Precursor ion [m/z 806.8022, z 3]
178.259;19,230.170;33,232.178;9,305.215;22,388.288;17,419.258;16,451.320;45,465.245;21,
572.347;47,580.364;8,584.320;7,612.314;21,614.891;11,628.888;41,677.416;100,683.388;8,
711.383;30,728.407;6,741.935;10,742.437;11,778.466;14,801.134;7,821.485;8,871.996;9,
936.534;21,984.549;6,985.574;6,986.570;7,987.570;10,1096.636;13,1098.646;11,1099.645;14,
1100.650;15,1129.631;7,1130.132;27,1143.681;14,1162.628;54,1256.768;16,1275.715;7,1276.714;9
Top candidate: (tmtpro)-C(cam)FVK(tmtpro)LPEGTTPEK(tmtpro) 0.99
Modified residues: a TMTpro tag on the N-terminus, carbamidomethylation on C1, a TMTpro tag on K4 and a TMTpro tag on K13
Elemental formula: C91[13C]21H183N19[15N]6O30S
Share of listed intensity explained: 69%
Bond coverage: 10 of 12
Measured neutral mass: 2417.385 Da
Order taken from the database: P6-E7, G8-T9
Peak annotations:
305.215: whole tag
451.320: y1
465.245: b1
572.347: b4++
580.364: y2
584.320: a2
612.314: b2
628.888: b5++
677.416: y3
683.388: a3
711.383: b3
741.935: b7++
742.437: b7++ isotope
778.466: y4
801.134: precursor-NH3+++
936.534: y6
984.549: b12++
1143.681: b4
1162.628: y8
1256.768: b5
1275.715: y9
1276.714: y9 isotope

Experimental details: Sample: Mus musculus. Conditions of this sample: material: heart. The protease here was trypsin. MS2 spectra: HCD, acquired on Orbitrap Fusion Lumos.